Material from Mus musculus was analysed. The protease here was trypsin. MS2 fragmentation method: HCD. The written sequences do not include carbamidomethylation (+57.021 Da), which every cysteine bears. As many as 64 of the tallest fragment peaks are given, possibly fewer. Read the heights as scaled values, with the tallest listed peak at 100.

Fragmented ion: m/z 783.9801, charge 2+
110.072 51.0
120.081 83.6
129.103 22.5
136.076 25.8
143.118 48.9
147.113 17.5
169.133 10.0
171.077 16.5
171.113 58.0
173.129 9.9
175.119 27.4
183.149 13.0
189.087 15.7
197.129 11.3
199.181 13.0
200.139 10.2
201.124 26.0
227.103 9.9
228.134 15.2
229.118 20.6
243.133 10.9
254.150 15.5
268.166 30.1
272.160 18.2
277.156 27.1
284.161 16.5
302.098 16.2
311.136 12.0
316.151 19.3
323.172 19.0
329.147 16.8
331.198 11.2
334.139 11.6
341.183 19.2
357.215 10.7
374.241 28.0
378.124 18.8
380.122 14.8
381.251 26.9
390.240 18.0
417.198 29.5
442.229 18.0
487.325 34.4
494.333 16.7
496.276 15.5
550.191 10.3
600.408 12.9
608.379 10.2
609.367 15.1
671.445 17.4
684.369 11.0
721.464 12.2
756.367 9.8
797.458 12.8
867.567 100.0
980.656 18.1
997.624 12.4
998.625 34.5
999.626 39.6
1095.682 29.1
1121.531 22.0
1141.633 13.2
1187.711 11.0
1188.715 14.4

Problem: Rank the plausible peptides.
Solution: AVTSLDLPVAIINLK 99%

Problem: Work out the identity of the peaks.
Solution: [(867.567, "y8"), (171.113, "b2"), (143.118, "a2"), (487.325, "y4"), (268.166, "internal PVA"), (417.198, "internal TSLD"), (1095.682, "y10"), (374.241, "y3"), (381.251, "internal LPVA"), (129.103, "y1-18"), (316.151, "internal SLD"), (341.183, "b4-18"), (272.160, "b3"), (980.656, "y9"), (147.113, "y1"), (671.445, "y6"), (494.333, "internal PVAII"), (254.150, "b3-18"), (600.408, "y5"), (357.215, "y3-17"), (608.379, "internal PVAIIN")]

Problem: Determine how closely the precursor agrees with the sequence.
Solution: Compared with the calculated m/z (783.9769), the error amounts to +4.1 ppm.